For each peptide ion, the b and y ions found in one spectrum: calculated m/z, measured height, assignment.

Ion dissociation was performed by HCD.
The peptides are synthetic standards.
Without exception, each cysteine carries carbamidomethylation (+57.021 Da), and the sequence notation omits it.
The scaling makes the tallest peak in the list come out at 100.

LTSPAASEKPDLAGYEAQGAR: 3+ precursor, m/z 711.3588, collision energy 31
x=1591.7711 abundance=2 ion=y15
x=1375.6964 abundance=4 ion=y13
x=1338.6899 abundance=8 ion=b14
x=1247.6014 abundance=47 ion=y12
x=1150.5487 abundance=2 ion=y11
x=1035.5217 abundance=5 ion=y10
x=959.4687 abundance=53 ion=y19^2
x=943.9601 abundance=5 ion=b19^2
x=922.4377 abundance=16 ion=y9
x=915.9527 abundance=49 ion=y18^2
x=885.4677 abundance=1 ion=b9
x=867.4263 abundance=28 ion=y17^2
x=851.4202 abundance=53 ion=b17^2
x=851.4006 abundance=53 ion=y8
x=831.9077 abundance=31 ion=y16^2
x=796.3892 abundance=34 ion=y15^2
x=794.3792 abundance=17 ion=y7
x=688.3519 abundance=9 ion=y13^2
x=631.3158 abundance=7 ion=y6
x=549.2773 abundance=3 ion=b11^2
x=502.2732 abundance=49 ion=y5
x=431.2361 abundance=30 ion=y4
x=399.2238 abundance=15 ion=b4
x=303.1775 abundance=18 ion=y3
x=302.1711 abundance=10 ion=b3
x=246.1561 abundance=6 ion=y2
x=215.1390 abundance=83 ion=b2
x=175.1190 abundance=100 ion=y1

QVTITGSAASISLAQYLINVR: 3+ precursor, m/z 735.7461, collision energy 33
x=1662.9174 abundance=1 ion=y16
x=1447.8268 abundance=4 ion=y13
x=1376.7897 abundance=8 ion=y12
x=1289.7576 abundance=7 ion=y11
x=1176.6736 abundance=64 ion=y10
x=1116.5895 abundance=3 ion=b12
x=1089.6415 abundance=29 ion=y9
x=1029.5575 abundance=1 ion=b11
x=976.5574 abundance=100 ion=y8
x=916.4734 abundance=11 ion=b10
x=905.5203 abundance=86 ion=y7
x=829.4414 abundance=12 ion=b9
x=777.4617 abundance=82 ion=y6
x=758.4043 abundance=11 ion=b8
x=687.3672 abundance=8 ion=b7
x=614.3984 abundance=55 ion=y5
x=600.3351 abundance=2 ion=b6
x=543.3137 abundance=6 ion=b5
x=501.3144 abundance=55 ion=y4
x=442.2660 abundance=5 ion=b4
x=389.2345 abundance=5 ion=y6^2
x=388.2303 abundance=37 ion=y3
x=329.1819 abundance=8 ion=b3
x=274.1874 abundance=12 ion=y2
x=228.1343 abundance=19 ion=b2
x=175.1190 abundance=21 ion=y1

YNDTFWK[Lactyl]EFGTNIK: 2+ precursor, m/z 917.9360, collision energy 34
x=1341.6837 abundance=37 ion=y10
x=1194.6154 abundance=90 ion=y9
x=1008.5360 abundance=100 ion=y8
x=808.4199 abundance=88 ion=y7
x=679.3774 abundance=85 ion=y6
x=532.3090 abundance=54 ion=y5
x=494.1881 abundance=17 ion=b4
x=475.2875 abundance=23 ion=y4
x=393.1405 abundance=40 ion=b3
x=374.2398 abundance=32 ion=y3
x=278.1135 abundance=62 ion=b2
x=260.1969 abundance=18 ion=y2
x=147.1128 abundance=16 ion=y1

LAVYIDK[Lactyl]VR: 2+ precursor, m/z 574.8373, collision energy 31
x=1035.5834 abundance=17 ion=y8
x=964.5462 abundance=26 ion=y7
x=875.4873 abundance=2 ion=b7
x=865.4778 abundance=88 ion=y6
x=702.4145 abundance=51 ion=y5
x=589.3304 abundance=51 ion=y4
x=474.3035 abundance=13 ion=y3
x=447.2602 abundance=2 ion=b4
x=433.2425 abundance=9 ion=y6^2
x=351.7109 abundance=2 ion=y5^2
x=284.1969 abundance=26 ion=b3
x=274.1874 abundance=10 ion=y2
x=185.1284 abundance=100 ion=b2
x=175.1190 abundance=43 ion=y1

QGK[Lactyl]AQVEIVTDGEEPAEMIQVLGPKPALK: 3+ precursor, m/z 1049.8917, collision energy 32
x=1591.9241 abundance=53 ion=y15
x=1423.8341 abundance=30 ion=y13
x=1381.7358 abundance=45 ion=y26^2
x=1346.2173 abundance=100 ion=y25^2
x=1232.6538 abundance=71 ion=y23^2
x=1168.1326 abundance=35 ion=y22^2
x=1111.5905 abundance=67 ion=y21^2
x=1062.0563 abundance=60 ion=y20^2
x=1025.5626 abundance=30 ion=b9
x=926.4942 abundance=29 ion=b8
x=922.6084 abundance=15 ion=y9
x=860.9869 abundance=27 ion=y16^2
x=823.5400 abundance=44 ion=y8
x=796.4656 abundance=36 ion=y15^2
x=712.4207 abundance=14 ion=y13^2
x=710.4559 abundance=80 ion=y7
x=684.3675 abundance=35 ion=b6
x=653.4344 abundance=16 ion=y6
x=647.8994 abundance=30 ion=y12^2
x=585.2991 abundance=17 ion=b5
x=525.8372 abundance=7 ion=y10^2
x=457.2405 abundance=53 ion=b4
x=428.2867 abundance=11 ion=y4
x=386.2034 abundance=76 ion=b3
x=260.1969 abundance=22 ion=y2
x=186.0873 abundance=14 ion=b2
x=147.1128 abundance=53 ion=y1

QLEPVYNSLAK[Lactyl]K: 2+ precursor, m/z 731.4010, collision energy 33
x=1333.7362 abundance=3 ion=y11
x=1220.6521 abundance=21 ion=y10
x=1115.5731 abundance=4 ion=b10
x=1091.6095 abundance=100 ion=y9
x=994.5568 abundance=15 ion=y8
x=895.4883 abundance=59 ion=y7
x=732.4250 abundance=30 ion=y6
x=730.3770 abundance=5 ion=b6
x=618.3821 abundance=22 ion=y5
x=546.3084 abundance=16 ion=y9^2
x=531.3501 abundance=12 ion=y4
x=418.2660 abundance=24 ion=y3
x=371.1925 abundance=35 ion=b3
x=347.2289 abundance=32 ion=y2
x=242.1499 abundance=39 ion=b2
x=147.1128 abundance=14 ion=y1

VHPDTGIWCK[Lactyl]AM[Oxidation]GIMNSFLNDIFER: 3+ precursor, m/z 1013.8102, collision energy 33
x=1296.1082 abundance=7 ion=y21^2
x=987.4766 abundance=6 ion=y16^2
x=793.3839 abundance=65 ion=y6
x=720.3675 abundance=6 ion=b7
x=679.3409 abundance=20 ion=y5
x=564.3140 abundance=100 ion=y4
x=451.2299 abundance=42 ion=y3
x=304.1616 abundance=19 ion=y2
x=237.1346 abundance=22 ion=b2
x=226.1186 abundance=9 ion=y3^2
x=175.1190 abundance=74 ion=y1

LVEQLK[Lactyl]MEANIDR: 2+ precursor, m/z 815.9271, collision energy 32
x=1418.6945 abundance=35 ion=y11
x=1289.6519 abundance=14 ion=y10
x=1161.5933 abundance=49 ion=y9
x=1048.5092 abundance=100 ion=y8
x=914.5016 abundance=6 ion=b7
x=848.3931 abundance=92 ion=y7
x=783.4611 abundance=6 ion=b6
x=728.8712 abundance=3 ion=b12^2
x=717.3526 abundance=54 ion=y6
x=645.3295 abundance=1 ion=y10^2
x=588.3100 abundance=43 ion=y5
x=583.3450 abundance=14 ion=b5
x=524.7582 abundance=12 ion=y8^2
x=517.2729 abundance=30 ion=y4
x=470.2609 abundance=17 ion=b4
x=403.2299 abundance=19 ion=y3
x=342.2024 abundance=27 ion=b3
x=290.1459 abundance=14 ion=y2
x=213.1598 abundance=60 ion=b2
x=175.1190 abundance=49 ion=y1

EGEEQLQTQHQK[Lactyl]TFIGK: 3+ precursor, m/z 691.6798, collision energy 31
x=1500.8169 abundance=2 ion=y12
x=1387.7328 abundance=2 ion=y11
x=1259.6743 abundance=11 ion=y10
x=1158.6266 abundance=7 ion=y9
x=1043.4640 abundance=1 ion=b9
x=1030.5680 abundance=17 ion=y8
x=972.4947 abundance=7 ion=y16^2
x=943.9839 abundance=5 ion=y15^2
x=915.4054 abundance=1 ion=b8
x=893.5091 abundance=15 ion=y7
x=879.4626 abundance=15 ion=y14^2
x=814.9414 abundance=23 ion=y13^2
x=805.3763 abundance=2 ion=b13^2
x=765.4505 abundance=16 ion=y6
x=754.8524 abundance=1 ion=b12^2
x=750.9121 abundance=70 ion=y12^2
x=694.3701 abundance=46 ion=y11^2
x=630.3408 abundance=60 ion=y10^2
x=579.8170 abundance=5 ion=y9^2
x=573.2151 abundance=5 ion=b5
x=565.3344 abundance=20 ion=y5
x=515.7877 abundance=25 ion=y8^2
x=464.2867 abundance=10 ion=y4
x=445.1565 abundance=7 ion=b4
x=383.2289 abundance=1 ion=y6^2
x=317.2183 abundance=31 ion=y3
x=316.1139 abundance=13 ion=b3
x=232.6470 abundance=1 ion=y4^2
x=204.1343 abundance=100 ion=y2
x=187.0713 abundance=37 ion=b2
x=147.1128 abundance=21 ion=y1

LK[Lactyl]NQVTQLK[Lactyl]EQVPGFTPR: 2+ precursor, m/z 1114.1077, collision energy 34
x=1914.0079 abundance=5 ion=y16
x=1671.9065 abundance=11 ion=y14
x=1572.8380 abundance=45 ion=y13
x=1471.7904 abundance=12 ion=y12
x=1343.7318 abundance=24 ion=y11
x=1326.7263 abundance=2 ion=b10
x=1230.6477 abundance=36 ion=y10
x=1030.5316 abundance=24 ion=y9
x=901.4890 abundance=15 ion=y8
x=884.4836 abundance=6 ion=b7
x=773.4304 abundance=15 ion=y7
x=674.3621 abundance=100 ion=y6
x=655.3774 abundance=9 ion=b5
x=577.3093 abundance=5 ion=y5
x=556.3090 abundance=10 ion=b4
x=428.2504 abundance=13 ion=b3
x=373.2194 abundance=11 ion=y3
x=314.2074 abundance=31 ion=b2
x=272.1717 abundance=15 ion=y2
x=175.1190 abundance=20 ion=y1

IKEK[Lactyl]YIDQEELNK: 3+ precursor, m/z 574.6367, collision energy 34
x=1151.5579 abundance=5 ion=y9
x=1090.5779 abundance=4 ion=b8
x=988.4946 abundance=11 ion=y8
x=962.5193 abundance=18 ion=b7
x=875.4105 abundance=89 ion=y7
x=847.4924 abundance=21 ion=b6
x=760.3835 abundance=32 ion=y6
x=734.4083 abundance=100 ion=b5
x=632.3250 abundance=61 ion=y5
x=571.3450 abundance=50 ion=b4
x=503.2824 abundance=49 ion=y4
x=481.7633 abundance=3 ion=b7^2
x=438.2089 abundance=4 ion=y7^2
x=374.2398 abundance=41 ion=y3
x=371.2289 abundance=7 ion=b3
x=367.7078 abundance=11 ion=b5^2
x=286.1761 abundance=8 ion=b4^2
x=261.1557 abundance=63 ion=y2
x=242.1863 abundance=14 ion=b2
x=147.1128 abundance=38 ion=y1

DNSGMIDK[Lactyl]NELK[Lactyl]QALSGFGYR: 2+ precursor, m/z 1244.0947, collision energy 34
x=1983.0182 abundance=6 ion=y16
x=1869.9341 abundance=39 ion=y15
x=1754.9072 abundance=26 ion=y14
x=1554.7911 abundance=53 ion=y13
x=1440.7482 abundance=36 ion=y12
x=1311.7056 abundance=48 ion=y11
x=1198.6215 abundance=63 ion=y10
x=1176.4838 abundance=6 ion=b10
x=998.5054 abundance=80 ion=y9
x=870.4468 abundance=63 ion=y8
x=799.4097 abundance=47 ion=y7
x=733.2821 abundance=4 ion=b7
x=686.3256 abundance=100 ion=y6
x=618.2552 abundance=7 ion=b6
x=599.2936 abundance=54 ion=y5
x=542.2722 abundance=10 ion=y4
x=505.1711 abundance=23 ion=b5
x=395.2037 abundance=48 ion=y3
x=374.1306 abundance=20 ion=b4
x=338.1823 abundance=5 ion=y2
x=317.1092 abundance=5 ion=b3
x=230.0771 abundance=12 ion=b2
x=175.1190 abundance=33 ion=y1

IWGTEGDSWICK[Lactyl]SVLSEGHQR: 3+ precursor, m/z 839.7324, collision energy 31
x=1305.5569 abundance=1 ion=b11
x=1212.6332 abundance=12 ion=y10
x=1172.0392 abundance=1 ion=b20^2
x=1145.5262 abundance=17 ion=b10
x=1109.5133 abundance=4 ion=y19^2
x=1032.4421 abundance=3 ion=b9
x=1012.5170 abundance=46 ion=y9
x=1010.9697 abundance=1 ion=b17^2
x=965.9575 abundance=5 ion=y16^2
x=925.4850 abundance=23 ion=y8
x=902.9324 abundance=1 ion=b15^2
x=879.9332 abundance=1 ion=y14^2
x=846.3629 abundance=8 ion=b8
x=826.4166 abundance=58 ion=y7
x=796.8561 abundance=2 ion=b13^2
x=759.3308 abundance=3 ion=b7
x=713.3325 abundance=100 ion=y6
x=644.3038 abundance=4 ion=b6
x=626.3005 abundance=19 ion=y5
x=606.8202 abundance=9 ion=y10^2
x=587.2824 abundance=4 ion=b5
x=506.7621 abundance=1 ion=y9^2
x=497.2579 abundance=34 ion=y4
x=463.2462 abundance=2 ion=y8^2
x=458.2398 abundance=8 ion=b4
x=440.2365 abundance=22 ion=y3
x=413.7119 abundance=3 ion=y7^2
x=303.1775 abundance=31 ion=y2
x=300.1707 abundance=59 ion=b2
x=220.6219 abundance=3 ion=y3^2
x=175.1190 abundance=29 ion=y1

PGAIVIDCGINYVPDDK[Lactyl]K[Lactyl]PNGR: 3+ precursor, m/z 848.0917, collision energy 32
x=1269.6433 abundance=11 ion=y10
x=1170.5750 abundance=100 ion=y9
x=1156.0674 abundance=1 ion=b20^2
x=1073.5222 abundance=17 ion=y8
x=1053.0021 abundance=1 ion=y17^2
x=958.4952 abundance=35 ion=y7
x=843.4683 abundance=12 ion=y6
x=666.3821 abundance=17 ion=b7
x=643.3522 abundance=11 ion=y5
x=635.3253 abundance=1 ion=y10^2
x=585.7911 abundance=67 ion=y9^2
x=551.3552 abundance=17 ion=b6
x=443.2361 abundance=46 ion=y4
x=438.2711 abundance=38 ion=b5
x=422.2378 abundance=2 ion=y6^2
x=346.1833 abundance=1 ion=y3
x=339.2027 abundance=21 ion=b4
x=322.1797 abundance=3 ion=y5^2
x=232.1404 abundance=3 ion=y2
x=226.1186 abundance=28 ion=b3
x=175.1190 abundance=31 ion=y1
x=155.0815 abundance=29 ion=b2